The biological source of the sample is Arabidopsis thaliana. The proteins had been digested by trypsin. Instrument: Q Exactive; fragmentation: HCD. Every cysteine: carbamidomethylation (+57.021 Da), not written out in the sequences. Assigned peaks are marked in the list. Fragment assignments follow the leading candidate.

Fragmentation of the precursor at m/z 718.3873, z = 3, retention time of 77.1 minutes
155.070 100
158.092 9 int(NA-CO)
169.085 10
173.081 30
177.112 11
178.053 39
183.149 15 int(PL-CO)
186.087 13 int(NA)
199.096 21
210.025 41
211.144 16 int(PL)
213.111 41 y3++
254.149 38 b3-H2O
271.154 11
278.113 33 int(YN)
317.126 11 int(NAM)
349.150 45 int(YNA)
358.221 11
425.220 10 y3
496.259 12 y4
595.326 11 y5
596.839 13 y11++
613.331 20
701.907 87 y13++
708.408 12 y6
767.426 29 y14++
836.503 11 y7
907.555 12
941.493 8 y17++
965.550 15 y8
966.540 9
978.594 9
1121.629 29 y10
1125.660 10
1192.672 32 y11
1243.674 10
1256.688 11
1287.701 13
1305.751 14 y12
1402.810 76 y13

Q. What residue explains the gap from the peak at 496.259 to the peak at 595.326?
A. Delta = 99.067; match: valine (V) (residue mass 99.068).

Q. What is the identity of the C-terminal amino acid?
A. K, lysine.

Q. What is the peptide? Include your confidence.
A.
  ASIYNAMPLAGVEKLVAFMK (0.99)

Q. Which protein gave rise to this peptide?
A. Phosphoserine aminotransferase 1, chloroplastic (PSAT1, Q96255), residues 404 to 423 (not unique: other genes encoding it, 5).

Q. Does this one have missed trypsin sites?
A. Missed cleavages: 1; C-terminal to K14.

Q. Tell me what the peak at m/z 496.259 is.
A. For m/z 496.259, the assignment is y4: the last 4 residues (AFMK), charge 1+.